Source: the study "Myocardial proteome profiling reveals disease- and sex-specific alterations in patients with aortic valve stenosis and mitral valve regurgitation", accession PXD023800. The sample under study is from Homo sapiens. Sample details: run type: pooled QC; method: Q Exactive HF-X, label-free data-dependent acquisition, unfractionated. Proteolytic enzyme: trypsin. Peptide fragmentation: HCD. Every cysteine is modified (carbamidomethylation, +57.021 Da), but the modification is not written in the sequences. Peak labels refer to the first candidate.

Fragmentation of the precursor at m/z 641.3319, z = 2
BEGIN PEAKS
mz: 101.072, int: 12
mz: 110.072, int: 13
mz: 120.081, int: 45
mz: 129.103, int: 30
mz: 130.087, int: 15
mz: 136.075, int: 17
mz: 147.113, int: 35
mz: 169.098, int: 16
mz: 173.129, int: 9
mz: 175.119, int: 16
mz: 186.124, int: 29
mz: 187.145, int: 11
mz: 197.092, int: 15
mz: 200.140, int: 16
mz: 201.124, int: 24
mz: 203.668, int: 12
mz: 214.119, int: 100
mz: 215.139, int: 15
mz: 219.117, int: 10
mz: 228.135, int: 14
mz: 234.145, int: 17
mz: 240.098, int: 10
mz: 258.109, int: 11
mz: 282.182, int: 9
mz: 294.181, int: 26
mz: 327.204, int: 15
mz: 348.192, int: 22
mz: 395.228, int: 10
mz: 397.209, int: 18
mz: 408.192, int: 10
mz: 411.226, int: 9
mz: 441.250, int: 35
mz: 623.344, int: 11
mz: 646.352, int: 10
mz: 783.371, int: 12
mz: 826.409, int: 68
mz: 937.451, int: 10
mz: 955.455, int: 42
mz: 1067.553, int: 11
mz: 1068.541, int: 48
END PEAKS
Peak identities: 101.072 [Imm-Q]; 120.081 [Imm-F]; 129.103 [y1-H2O]; 130.087 [y1-NH3]; 136.075 [Imm-Y]; 147.113 [y1]; 186.124 [a2]; 197.092 [b2-NH3]; 200.140 [internal NL-CO]; 214.119 [b2]; 228.135 [internal NL]; 234.145 [y2]; 327.204 [b3]; 397.209 [y3]; 408.192 [internal PFY]; 826.409 [y7]; 937.451 [y8-H2O]; 955.455 [y8]; 1068.541 [y9]
Best match: VNLEGQPFYSK (confidence 90%)
Theoretical neutral mass: 1280.6401 Da
Precursor error: +7.1 ppm
Share of listed intensity explained: 65%
Bond coverage: 6 of 10
Species: Homo sapiens
Neutral mass: 1280.649 Da